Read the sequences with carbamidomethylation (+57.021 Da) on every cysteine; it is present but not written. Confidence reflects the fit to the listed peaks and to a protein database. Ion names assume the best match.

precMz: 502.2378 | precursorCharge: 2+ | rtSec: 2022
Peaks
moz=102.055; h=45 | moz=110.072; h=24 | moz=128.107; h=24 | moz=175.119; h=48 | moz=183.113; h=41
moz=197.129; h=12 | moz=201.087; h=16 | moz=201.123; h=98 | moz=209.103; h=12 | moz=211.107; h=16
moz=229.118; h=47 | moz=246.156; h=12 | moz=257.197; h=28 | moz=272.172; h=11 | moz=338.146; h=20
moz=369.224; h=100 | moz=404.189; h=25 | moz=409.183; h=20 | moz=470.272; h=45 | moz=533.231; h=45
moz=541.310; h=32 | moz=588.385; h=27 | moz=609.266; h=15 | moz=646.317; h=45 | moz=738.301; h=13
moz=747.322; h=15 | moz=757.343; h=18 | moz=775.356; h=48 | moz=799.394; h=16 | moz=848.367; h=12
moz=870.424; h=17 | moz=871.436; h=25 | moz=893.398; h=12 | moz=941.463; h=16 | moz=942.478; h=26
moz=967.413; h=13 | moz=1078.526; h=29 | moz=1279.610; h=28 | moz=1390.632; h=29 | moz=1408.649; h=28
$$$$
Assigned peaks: 175.119 y1 +R; 404.189 y3 +ND; 533.231 y4 +E; 646.317 y5 +L; 775.356 y6 +E; 229.118 b2 +EV; 757.343 y6-H2O; 211.107 b2-H2O; 102.055 a1; 201.123 a2
Proposed sequence: EVELENDR - secure
Modified residues: none; Elemental formula: C40H66N12O18; Monoisotopic mass: 1002.4618 Da; Precursor error: -0.8 ppm; Backbone bonds with an ion: 5 of 7; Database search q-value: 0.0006; From protein: AT22944p (tous, Q8IHA3); Residues: 864-871; Precursor neutral mass: 1002.461 Da; Order not shown by the fragments: E1-V2, N6-D7
Another precursor seems to contribute: VEAEHAAEEATPPR/3 at m/z 502.91, with 272.172 y2; 369.224 y3; 470.272 y4; 541.310 y5; 799.394 y7; 941.463 y9; 1078.526 y10

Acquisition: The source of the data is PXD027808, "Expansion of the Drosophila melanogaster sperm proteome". Species sampled: Drosophila melanogaster. The sample: strain: w1118; material: sperm from seminal vesicles; time: 7 days old; medium: cornmeal medium. Proteolytic enzyme: trypsin. MS/MS acquired on Q Exactive.